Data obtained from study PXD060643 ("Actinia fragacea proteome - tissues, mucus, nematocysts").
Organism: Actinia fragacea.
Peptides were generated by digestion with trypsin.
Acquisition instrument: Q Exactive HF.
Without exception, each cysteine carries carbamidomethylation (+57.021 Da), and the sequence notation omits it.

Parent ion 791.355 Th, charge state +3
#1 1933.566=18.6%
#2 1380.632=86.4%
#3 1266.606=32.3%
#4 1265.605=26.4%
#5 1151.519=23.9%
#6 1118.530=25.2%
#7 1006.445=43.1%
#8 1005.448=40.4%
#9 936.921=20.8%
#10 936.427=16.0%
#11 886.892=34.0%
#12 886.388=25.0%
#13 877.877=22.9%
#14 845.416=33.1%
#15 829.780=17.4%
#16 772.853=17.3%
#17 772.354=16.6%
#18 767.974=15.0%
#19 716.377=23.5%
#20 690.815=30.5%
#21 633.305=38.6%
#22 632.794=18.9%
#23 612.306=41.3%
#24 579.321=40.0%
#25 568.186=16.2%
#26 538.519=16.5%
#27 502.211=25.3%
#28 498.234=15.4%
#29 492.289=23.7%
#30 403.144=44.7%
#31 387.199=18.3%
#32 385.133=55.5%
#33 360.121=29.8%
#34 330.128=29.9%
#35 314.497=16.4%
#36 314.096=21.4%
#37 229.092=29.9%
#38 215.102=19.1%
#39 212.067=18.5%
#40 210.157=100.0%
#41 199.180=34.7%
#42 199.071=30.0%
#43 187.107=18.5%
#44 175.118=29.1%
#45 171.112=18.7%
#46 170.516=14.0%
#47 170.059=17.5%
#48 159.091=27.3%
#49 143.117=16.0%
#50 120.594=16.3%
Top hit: VDDTAVNNYN[Deamidated]FLCEHSGFIR [confident, 99%]
Molecular formula: C103H150N28O35S
Backbone bonds with an ion: 14 of 19
Interpreted peaks: 175.118 [y1+], 187.107 [a2+], 215.102 [b2+], 330.128 [b3+], 403.144 [internal-DDTA], 492.289 [y4+], 502.211 [b5+], 579.321 [y5+], 633.305 [y10++], 690.815 [y11++], 716.377 [y6+], 772.354 [y12++], 772.853 [y12++ iso1], 845.416 [y7+], 877.877 [y14-NH3++], 886.388 [y14++], 886.892 [y14++ iso1], 1005.448 [y8+], 1006.445 [y8+ iso1], 1118.530 [y9+], 1265.605 [y10+], 1266.606 [y10+ iso1], 1380.632 [y11+]